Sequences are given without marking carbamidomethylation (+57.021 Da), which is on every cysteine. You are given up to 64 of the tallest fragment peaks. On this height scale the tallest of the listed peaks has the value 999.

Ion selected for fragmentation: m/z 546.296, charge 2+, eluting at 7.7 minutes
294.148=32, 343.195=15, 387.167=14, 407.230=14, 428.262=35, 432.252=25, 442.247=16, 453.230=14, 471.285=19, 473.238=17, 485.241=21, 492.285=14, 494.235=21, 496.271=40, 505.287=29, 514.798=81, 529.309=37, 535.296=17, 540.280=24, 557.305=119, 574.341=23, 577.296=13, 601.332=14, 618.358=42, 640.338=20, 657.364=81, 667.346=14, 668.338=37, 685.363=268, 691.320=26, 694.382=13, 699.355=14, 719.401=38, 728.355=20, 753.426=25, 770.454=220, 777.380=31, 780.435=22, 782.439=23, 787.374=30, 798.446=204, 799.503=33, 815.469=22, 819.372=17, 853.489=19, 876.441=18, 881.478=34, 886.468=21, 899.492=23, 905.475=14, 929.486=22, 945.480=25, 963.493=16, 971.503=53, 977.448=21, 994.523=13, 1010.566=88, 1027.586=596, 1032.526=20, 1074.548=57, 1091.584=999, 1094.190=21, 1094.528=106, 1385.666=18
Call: RGTLEQIM(+15.99)K
ID confidence: very strong, 99%
Could also be: n/a
Modifications: oxidation on M8; Chemical formula: C45H82N14O15S; Intensity explained: 54%; Bonds covered: 5 of 8; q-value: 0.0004; Observed mass: 1090.577 Da; Order not shown by the fragments: R1-L4
Matched peaks:
294.148=32 (y2), 343.195=15 (?), 387.167=14 (?), 407.230=14 (y3), 428.262=35 (b4), 432.252=25 (?), 442.247=16 (?), 453.230=14 (?), 471.285=19 (?), 473.238=17 (?), 485.241=21 (?), 492.285=14 (?), 494.235=21 (?), 496.271=40 (?), 505.287=29 (?), 514.798=81 (?), 529.309=37 (a5), 535.296=17 (y4), 540.280=24 (b5-NH3), 557.305=119 (b5), 574.341=23 (?), 577.296=13 (?), 601.332=14 (?), 618.358=42 (?), 640.338=20 (?), 657.364=81 (a6), 667.346=14 (b6-H2O), 668.338=37 (b6-NH3), 685.363=268 (b6), 691.320=26 (?), 694.382=13 (?), 699.355=14 (?), 719.401=38 (?), 728.355=20 (?), 753.426=25 (?), 770.454=220 (a7), 777.380=31 (?), 780.435=22 (b7-H2O), 782.439=23 (?), 787.374=30 (?), 798.446=204 (b7), 799.503=33 (?), 815.469=22 (?), 819.372=17 (?), 853.489=19 (?), 876.441=18 (?), 881.478=34 (b8-CH4SO), 886.468=21 (?), 899.492=23 (?), 905.475=14 (?), 929.486=22 (?), 945.480=25 (b8), 963.493=16 (?), 971.503=53 (?), 977.448=21 (?), 994.523=13 (?), 1010.566=88 (?), 1027.586=596 (?), 1032.526=20 (?), 1074.548=57 (?), 1091.584=999 (p), 1094.190=21 (?), 1094.528=106 (?), 1385.666=18 (?)

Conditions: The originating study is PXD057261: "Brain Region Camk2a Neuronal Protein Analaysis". Organism: Mus musculus. Conditions of this sample: extract: BONCAT-labelled protein enrichment (DBCO beads). Proteins were digested with trypsin. Tandem mass spectra were obtained on timsTOF Pro.